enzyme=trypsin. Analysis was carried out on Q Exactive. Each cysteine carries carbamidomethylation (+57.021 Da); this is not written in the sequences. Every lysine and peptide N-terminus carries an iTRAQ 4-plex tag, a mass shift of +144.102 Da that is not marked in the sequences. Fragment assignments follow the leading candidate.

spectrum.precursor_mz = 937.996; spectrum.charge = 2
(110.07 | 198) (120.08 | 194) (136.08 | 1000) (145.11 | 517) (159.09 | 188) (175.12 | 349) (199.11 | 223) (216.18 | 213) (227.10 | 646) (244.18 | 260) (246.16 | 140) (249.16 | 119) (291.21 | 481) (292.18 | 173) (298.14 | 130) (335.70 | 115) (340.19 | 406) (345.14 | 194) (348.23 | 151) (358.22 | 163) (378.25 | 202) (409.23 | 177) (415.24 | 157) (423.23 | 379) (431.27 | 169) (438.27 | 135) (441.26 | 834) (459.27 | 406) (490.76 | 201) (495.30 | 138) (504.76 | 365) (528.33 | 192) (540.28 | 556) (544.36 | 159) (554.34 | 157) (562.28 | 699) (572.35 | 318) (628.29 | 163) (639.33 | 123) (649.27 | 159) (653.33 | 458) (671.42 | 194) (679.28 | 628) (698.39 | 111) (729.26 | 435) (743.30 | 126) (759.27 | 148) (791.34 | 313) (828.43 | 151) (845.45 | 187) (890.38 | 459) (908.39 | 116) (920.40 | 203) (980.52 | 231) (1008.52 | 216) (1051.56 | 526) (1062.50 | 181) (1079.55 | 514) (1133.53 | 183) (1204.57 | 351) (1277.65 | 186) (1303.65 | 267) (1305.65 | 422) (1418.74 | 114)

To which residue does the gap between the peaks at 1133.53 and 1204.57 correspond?
Spacing 71.04 -> alanine (A), residue mass 71.04.

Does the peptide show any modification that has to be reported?
None.

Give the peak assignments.
m/z 175.12: y1
m/z 562.28: y4
m/z 1062.50: y9
m/z 1133.53: y10
m/z 1204.57: y11
m/z 1303.65: y12
m/z 244.18: b1
m/z 358.22: b2
m/z 459.27: b3
m/z 572.35: b4
m/z 671.42: b5
m/z 441.26: b3-H2O
m/z 554.34: b4-H2O
m/z 216.18: a1
m/z 431.27: a3
m/z 544.36: a4
m/z 145.11: cleaved tag

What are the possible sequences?
VNTLVAAANSLDNLCR
ID confidence: 0.99
Also possible: -

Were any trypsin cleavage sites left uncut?
None were missed.